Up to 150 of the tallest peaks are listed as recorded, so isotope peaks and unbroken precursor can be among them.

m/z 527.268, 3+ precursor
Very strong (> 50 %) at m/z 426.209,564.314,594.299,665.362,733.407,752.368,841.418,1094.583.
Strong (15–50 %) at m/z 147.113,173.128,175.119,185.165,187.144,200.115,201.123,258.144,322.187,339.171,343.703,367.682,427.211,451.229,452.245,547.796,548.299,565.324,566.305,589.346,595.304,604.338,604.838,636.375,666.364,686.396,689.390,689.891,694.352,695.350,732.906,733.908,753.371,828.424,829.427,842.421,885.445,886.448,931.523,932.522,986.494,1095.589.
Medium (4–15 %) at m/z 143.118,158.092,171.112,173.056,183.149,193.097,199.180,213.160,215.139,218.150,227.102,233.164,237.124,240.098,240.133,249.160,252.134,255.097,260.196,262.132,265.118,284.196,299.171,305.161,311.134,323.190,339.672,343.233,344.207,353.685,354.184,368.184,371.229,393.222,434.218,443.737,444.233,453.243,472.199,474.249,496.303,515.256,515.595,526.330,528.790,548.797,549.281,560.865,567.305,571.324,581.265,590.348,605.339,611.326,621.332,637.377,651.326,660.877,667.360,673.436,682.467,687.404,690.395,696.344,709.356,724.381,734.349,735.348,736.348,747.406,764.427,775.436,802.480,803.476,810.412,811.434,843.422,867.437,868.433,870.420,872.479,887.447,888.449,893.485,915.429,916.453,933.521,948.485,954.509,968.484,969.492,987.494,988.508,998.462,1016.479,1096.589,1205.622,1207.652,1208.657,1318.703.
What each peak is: 175.119 -> y_1, 322.187 -> y_2, 451.229 -> y_3, 564.314 -> y_4, 665.362 -> y_5, 828.424 -> y_6, 885.445 -> y_7, 986.494 -> y_8, 200.115 -> b_1, 426.209 -> b_3, 262.132 -> b_4++, 594.299 -> b_5, 695.350 -> b_6, 752.368 -> b_7, 915.429 -> b_8, 1016.479 -> b_9, 158.092 -> y_1-NH3, 305.161 -> y_2-NH3, 810.412 -> y_6-H2O, 867.437 -> y_7-H2O, 434.218 -> y_7-H2O++, 968.484 -> y_8-H2O, 339.171 -> b_6-H2O++, 367.682 -> b_7-H2O++, 998.462 -> b_9-H2O, 566.305 -> a_5, 187.144 -> internal TL-CO, 215.139 -> internal TL, 227.102 -> internal PE, 237.124 -> internal YT-CO, 265.118 -> internal YT, 323.190 -> y_2 isotope, 339.672 -> b_6-H2O++ isotope, 368.184 -> b_7-H2O++ isotope, 427.211 -> b_3 isotope, 567.305 -> a_5 isotope, 595.304 -> b_5 isotope, 666.364 -> y_5 isotope, 753.371 -> b_7 isotope, 829.427 -> y_6 isotope, 868.433 -> y_7-H2O isotope, 886.448 -> y_7 isotope, 887.447 -> y_7 2nd isotope, 888.449 -> y_7 3rd isotope, 969.492 -> y_8-H2O isotope, 987.494 -> y_8 isotope
Peptide: (carb)-RPEPATGYTLEFR (almost certain)
Chemical formula: C70H106N20O22; Calculated monoisotopic mass: 1578.7791 Da; Explained intensity: 42%; Cleavages seen: 11 of 12; Precursor neutral mass: 1578.782 Da

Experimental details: Source organism: Homo sapiens. Recorded for this sample: strain: NB4; material: cells; medium: RPMI-1640; method: label-free nanoLC-MS/MS, Q Exactive, Top10 HCD. Fragmentation by HCD.